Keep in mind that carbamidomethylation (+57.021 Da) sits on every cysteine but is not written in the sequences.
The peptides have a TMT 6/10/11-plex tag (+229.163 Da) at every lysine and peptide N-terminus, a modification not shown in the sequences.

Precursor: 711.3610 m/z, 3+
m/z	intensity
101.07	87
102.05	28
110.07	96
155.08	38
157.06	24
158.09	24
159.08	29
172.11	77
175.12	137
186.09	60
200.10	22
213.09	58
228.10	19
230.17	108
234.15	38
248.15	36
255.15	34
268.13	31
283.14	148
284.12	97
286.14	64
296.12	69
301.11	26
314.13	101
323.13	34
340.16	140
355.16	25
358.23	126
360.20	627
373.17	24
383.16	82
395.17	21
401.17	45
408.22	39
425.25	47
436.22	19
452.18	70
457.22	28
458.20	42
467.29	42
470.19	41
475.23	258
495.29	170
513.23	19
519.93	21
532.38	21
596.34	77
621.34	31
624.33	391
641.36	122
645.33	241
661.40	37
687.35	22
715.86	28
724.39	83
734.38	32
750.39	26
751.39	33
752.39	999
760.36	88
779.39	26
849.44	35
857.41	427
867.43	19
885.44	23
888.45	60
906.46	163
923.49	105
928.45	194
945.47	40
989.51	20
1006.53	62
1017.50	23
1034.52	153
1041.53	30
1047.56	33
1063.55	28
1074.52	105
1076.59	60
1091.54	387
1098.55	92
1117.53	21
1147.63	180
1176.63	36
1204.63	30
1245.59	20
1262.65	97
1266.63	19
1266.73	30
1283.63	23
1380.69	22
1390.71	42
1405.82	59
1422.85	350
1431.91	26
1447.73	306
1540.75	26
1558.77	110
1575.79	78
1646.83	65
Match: QHEQPGQGIAPDAVN[+0.9840]GQR
Probability: 0.99
Modifications: deamidation on N15
Molecular formula: C86[13C]4H143N28[15N]O31
Monoisotopic mass: 2131.0609 Da
Precursor mass error: +0.1 ppm
Explained intensity: 70%
Backbone bonds with an ion: 16 of 17
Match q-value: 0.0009
Taxon: Homo sapiens
Matched peaks: 101.07 = immonium Q, 102.05 = immonium E, 110.07 = immonium H, 155.08 = internal PG, 158.09 = y_1-NH3, 175.12 = y_1, 186.09 = internal GQ, 213.09 = internal PD, 230.17 = tag ion, 248.15 = b_2(2+), 283.14 = internal QPG, 284.12 = internal APD, 286.14 = internal DAV, 301.11 = internal N[+0.9840]GQ, 340.16 = internal PGQG, 355.16 = internal EQP, 358.23 = b_1, 360.20 = y_3, 395.17 = internal HEQ, 401.17 = internal DAVN[+0.9840], 457.22 = y_4-H2O, 458.20 = y_4-NH3, 467.29 = a_2, 475.23 = y_4, 495.29 = b_2, 596.34 = a_3, 624.33 = b_3, 645.33 = y_6, 724.39 = a_4, 734.38 = b_4-H2O, 752.39 = b_4, 760.36 = y_7, 849.44 = b_5, 857.41 = y_8, 888.45 = b_6-H2O, 906.46 = b_6, 928.45 = y_9, 1006.53 = a_7, 1017.50 = b_7-NH3, 1034.52 = b_7, 1041.53 = y_10, 1063.55 = a_8, 1074.52 = b_8-NH3, 1091.54 = b_8, 1098.55 = y_11, 1176.63 = a_9, 1204.63 = b_9, 1283.63 = y_13, 1380.69 = y_14, 1558.77 = b_13

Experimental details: Sample origin: Homo sapiens. Experimental condition: material: esophageal biopsy; multiplexed: Barrett's esophagus, paired adjacent normal and non-Barrett's control biopsies. The protease used was trypsin. The experiment used Q Exactive HF-X as its mass spectrometer. Peaks come from MaxQuant's processed lists, in which most multiply charged fragments are given as 1+.